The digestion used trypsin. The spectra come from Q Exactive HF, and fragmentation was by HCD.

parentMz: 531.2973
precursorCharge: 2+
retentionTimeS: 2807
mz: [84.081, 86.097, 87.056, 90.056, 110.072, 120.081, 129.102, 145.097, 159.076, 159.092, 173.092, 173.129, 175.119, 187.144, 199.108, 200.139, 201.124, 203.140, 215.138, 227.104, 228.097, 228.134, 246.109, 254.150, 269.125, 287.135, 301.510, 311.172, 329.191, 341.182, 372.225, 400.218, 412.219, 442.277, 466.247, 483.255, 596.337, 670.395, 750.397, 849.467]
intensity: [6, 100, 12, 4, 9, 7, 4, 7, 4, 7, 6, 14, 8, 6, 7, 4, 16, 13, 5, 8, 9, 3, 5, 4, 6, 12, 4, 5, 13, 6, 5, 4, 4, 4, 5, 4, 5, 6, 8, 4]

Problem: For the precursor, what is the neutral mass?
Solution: From (m/z − 1.00728) × 2 we get 1060.580 Da.

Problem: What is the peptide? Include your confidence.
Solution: ATNITLSASLA
Confidence: confident

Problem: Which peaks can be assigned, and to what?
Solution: imm. L/I at 86.097, imm. N at 87.056, y1 at 90.056, a2 at 145.097, int(SA) at 159.076, b2 at 173.092, int(LS-CO) at 173.129, int(IT-CO) at 187.144, int(NI-CO) at 200.139, int(LS) at 201.124, y2 at 203.140, int(IT) at 215.138, int(SAS-H2O) at 228.097, int(NI) at 228.134, int(SAS) at 246.109, b3-H2O at 269.125, b3 at 287.135, a4 at 372.225, b4 at 400.218, b5-H2O at 483.255, b6-H2O at 596.337

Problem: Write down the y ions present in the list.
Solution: y1 and y2.